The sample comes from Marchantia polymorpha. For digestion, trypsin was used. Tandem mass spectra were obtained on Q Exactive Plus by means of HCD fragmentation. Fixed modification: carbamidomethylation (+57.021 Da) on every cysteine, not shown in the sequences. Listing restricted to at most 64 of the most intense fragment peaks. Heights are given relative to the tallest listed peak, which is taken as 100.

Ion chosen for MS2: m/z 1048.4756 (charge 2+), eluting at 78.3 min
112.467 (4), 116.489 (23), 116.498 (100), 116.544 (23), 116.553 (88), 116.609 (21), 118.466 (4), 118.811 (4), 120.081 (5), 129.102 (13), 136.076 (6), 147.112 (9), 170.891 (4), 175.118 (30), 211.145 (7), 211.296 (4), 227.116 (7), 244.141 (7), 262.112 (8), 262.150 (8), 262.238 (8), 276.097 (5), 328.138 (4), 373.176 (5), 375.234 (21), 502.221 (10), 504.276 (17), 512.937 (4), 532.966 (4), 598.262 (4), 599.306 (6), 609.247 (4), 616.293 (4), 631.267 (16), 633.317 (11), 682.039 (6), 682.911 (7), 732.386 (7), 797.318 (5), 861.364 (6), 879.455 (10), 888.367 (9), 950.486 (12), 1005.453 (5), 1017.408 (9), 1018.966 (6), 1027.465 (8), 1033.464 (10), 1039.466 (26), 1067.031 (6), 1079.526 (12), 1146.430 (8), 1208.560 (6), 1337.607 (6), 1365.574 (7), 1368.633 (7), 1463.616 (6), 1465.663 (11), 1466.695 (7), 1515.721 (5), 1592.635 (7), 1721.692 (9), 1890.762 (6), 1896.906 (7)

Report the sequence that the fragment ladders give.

The neutral mass calculated from the precursor m/z 1048.4756 and charge 2+ is 2094.937 Da.

With water plus a proton (19.018) as the starting point, the y ladder from the C-terminus reads:
y1 175.118: +156.100 = R
y2 262.150: +87.032 = S
y3 375.234: +113.084 = L/I
y4 504.276: +129.042 = E
y5 633.317: +129.041 = E
y6 732.386: +99.069 = V
y7 879.455: +147.069 = F
y8 950.486: +71.031 = A
y9 1079.526: +129.040 = E
y10 1208.560: +129.034 = E
y11 1337.607: +129.047 = E
y12 1465.663: +128.056 = Q
From the last y ion to the whole peptide (MH+): 630.28 = a gap (residues unknown)

b series from the N-terminal end, starting value H+ (1.007):
b2 244.141: +243.134 = a gap that could be D + K, or R + S
b3 373.176: +129.035 = E
b4 502.221: +129.045 = E
b5 631.267: +129.046 = E
b7 888.367: +257.100 = a gap that could be A + W, or C(+57.02) + P, or E + Q
b8 1017.408: +129.041 = E
b ion 1463.616: +446.208 = a gap (residues unknown)
b ion 1721.692: +258.076 = perhaps E + E
Remaining mass between the last b ion and MH+ - H2O: 356.24 = a gap (residues unknown)

Together the steps give <243.134>EEEQEEEAFVEELSR, with each open stretch written as its mass. L = Leu or Ile.

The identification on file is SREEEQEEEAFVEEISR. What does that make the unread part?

243.134 = SR (calculated 243.133)
Whole peptide: calculated 2094.934 Da, measured 2094.937.

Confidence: 99%
Peak labels:
120.081  F immonium
175.118  y1
227.116  b2-NH3
244.141  b2
262.150  y2
373.176  b3
375.234  y3
502.221  b4
504.276  y4
609.247  b10^2
616.293  y5-NH3
631.267  b5
633.317  y5
732.386  y6
861.364  b14^2
879.455  y7
888.367  b7
950.486  y8
1017.408  b8
1039.466  parent-H2O^2
1079.526  y9
1208.560  y10
1337.607  y11
1463.616  b12
1465.663  y12
1721.692  b14